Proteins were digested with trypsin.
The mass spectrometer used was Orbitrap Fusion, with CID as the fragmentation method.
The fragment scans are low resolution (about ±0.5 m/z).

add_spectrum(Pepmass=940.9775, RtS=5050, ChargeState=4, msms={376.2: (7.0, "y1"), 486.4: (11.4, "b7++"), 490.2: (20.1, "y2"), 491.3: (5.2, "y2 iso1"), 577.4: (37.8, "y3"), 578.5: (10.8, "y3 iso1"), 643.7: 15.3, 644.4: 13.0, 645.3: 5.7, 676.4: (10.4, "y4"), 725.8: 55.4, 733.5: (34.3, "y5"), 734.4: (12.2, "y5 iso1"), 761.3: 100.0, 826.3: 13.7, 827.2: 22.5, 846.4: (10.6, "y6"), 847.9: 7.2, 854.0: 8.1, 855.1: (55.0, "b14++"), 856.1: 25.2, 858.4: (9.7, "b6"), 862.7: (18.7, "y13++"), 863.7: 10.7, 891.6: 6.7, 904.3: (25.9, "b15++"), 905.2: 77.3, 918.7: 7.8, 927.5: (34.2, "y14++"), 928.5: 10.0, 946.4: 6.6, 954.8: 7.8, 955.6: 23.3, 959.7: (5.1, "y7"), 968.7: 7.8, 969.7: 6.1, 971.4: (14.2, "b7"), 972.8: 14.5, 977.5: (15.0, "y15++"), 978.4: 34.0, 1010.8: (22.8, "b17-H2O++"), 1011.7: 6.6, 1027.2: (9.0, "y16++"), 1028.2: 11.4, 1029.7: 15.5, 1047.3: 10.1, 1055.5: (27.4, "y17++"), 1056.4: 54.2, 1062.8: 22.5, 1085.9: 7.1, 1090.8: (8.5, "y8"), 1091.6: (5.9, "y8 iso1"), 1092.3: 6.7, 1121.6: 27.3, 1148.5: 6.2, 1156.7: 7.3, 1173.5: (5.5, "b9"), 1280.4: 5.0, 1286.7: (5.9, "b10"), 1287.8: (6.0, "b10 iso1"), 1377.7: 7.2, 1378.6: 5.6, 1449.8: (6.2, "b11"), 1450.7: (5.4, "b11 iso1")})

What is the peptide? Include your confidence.
  [TMT6plex]-IAC[Carbamidomethyl]ANVLSDLYAMGVTEC[Carbamidomethyl]DNMLMLLGVSNK[TMT6plex]	very high